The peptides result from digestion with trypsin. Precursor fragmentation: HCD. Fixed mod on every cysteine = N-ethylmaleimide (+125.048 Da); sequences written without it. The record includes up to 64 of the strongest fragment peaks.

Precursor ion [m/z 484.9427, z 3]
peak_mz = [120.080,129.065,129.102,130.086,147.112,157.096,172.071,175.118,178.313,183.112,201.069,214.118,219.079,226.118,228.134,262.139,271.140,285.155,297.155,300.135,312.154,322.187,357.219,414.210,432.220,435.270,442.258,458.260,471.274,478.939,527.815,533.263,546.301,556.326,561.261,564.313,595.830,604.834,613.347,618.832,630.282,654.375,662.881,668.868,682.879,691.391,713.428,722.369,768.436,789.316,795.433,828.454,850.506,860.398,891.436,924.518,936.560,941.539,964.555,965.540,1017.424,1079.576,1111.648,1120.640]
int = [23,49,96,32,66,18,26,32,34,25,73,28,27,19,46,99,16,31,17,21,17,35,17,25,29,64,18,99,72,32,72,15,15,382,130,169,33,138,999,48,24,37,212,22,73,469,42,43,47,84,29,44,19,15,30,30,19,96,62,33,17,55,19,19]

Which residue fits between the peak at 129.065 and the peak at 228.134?
The step is 99.069; valine (V) has residue mass 99.068 and matches it.

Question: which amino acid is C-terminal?
Lysine [K].

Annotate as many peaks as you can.
y1 +K 147.11
y2 +D 262.14
y4 +PV 458.26
y6 +RV 713.43
y6++ 357.22
y7 +D 828.45
y8 +L 941.54
y8++ 471.27
y9++ +L 527.82
y10 +G 1111.65
y10++ 556.33
y11++ +N 613.35
y12++ +V 662.88
y12+++ 442.26
y13++ +G 691.39
b2 +AG 129.07
b3 +V 228.13
y1-H2O 129.10
y1-NH3 130.09
y8-NH3 924.52
y11-NH3++ 604.83
y13-NH3++ 682.88
prec-H2O+++ 478.94
int(GV) 157.10
int(NG) 172.07
int(VN) 214.12
int(GVN) 271.14
int(NGL) 285.16
int(PVD) 312.15

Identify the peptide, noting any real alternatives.
1) AGVNGLLDRVPVDK | very strong, 99%